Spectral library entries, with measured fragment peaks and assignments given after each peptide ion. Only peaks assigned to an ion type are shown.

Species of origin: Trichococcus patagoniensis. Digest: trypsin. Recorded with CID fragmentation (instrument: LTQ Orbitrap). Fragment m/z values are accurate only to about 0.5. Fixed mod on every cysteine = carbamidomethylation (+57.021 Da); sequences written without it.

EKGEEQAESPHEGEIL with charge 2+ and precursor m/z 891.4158
443.95 = 3 = b4
573.27 = 4 = b5
683.30 = 7 = b6-H2O
697.12 = 23 = y6
754.09 = 8 = b7-H2O
769.35 = 37 = b14^2+
772.25 = 11 = b7
794.17 = 38 = y7
816.85 = 82 = b15-H2O^2+
825.80 = 100 = b15^2+
881.33 = 16 = y8
882.30 = 80 = parent-H2O^2+
901.22 = 8 = b8
970.18 = 16 = b9-H2O
988.23 = 10 = b9
1010.33 = 11 = y9
1081.24 = 24 = y10
1209.36 = 10 = y11
1222.55 = 15 = b11
1333.25 = 5 = b12-H2O
1338.62 = 4 = y12
1351.41 = 5 = b12
1506.51 = 3 = y14-H2O
1524.41 = 17 = y14
Confidence: almost certain

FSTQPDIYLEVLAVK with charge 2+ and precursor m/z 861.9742
317.98 = 2 = b3-H2O
464.21 = 6 = b4
658.46 = 8 = y6
735.98 = 13 = y13-H2O^2+
1259.42 = 100 = y11
Confidence: highly likely

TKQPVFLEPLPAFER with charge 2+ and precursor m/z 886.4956
358.29 = 15 = b3
427.21 = 2 = a4
683.26 = 3 = b6-H2O
684.27 = 3 = b6-NH3
701.38 = 11 = b6
763.06 = 28 = y13-H2O^2+
797.39 = 5 = b7-NH3
814.29 = 14 = b7
829.30 = 40 = y7
830.23 = 5 = y7 isotope
836.04 = 10 = y14^2+
877.35 = 3 = parent-H2O^2+
940.37 = 3 = y8-H2O
943.22 = 24 = b8
958.18 = 17 = y8
1071.50 = 21 = y9
1218.55 = 26 = y10
1219.64 = 6 = y10 isotope
1414.53 = 100 = y12
1415.50 = 11 = y12 isotope
1468.83 = 2 = b13
1525.72 = 2 = y13-NH3
1542.55 = 10 = y13
1597.63 = 4 = b14
Confidence: almost certain

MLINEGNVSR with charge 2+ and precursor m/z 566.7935
244.10 = 11 = y2-H2O
244.86 = 26 = b2
261.98 = 24 = y2
444.69 = 34 = y8^2+
472.34 = 13 = b4
501.32 = 7 = y9^2+
557.63 = 34 = parent-H2O^2+
573.22 = 8 = a5
661.39 = 24 = y6
775.36 = 72 = y7
888.55 = 100 = y8
Confidence: almost certain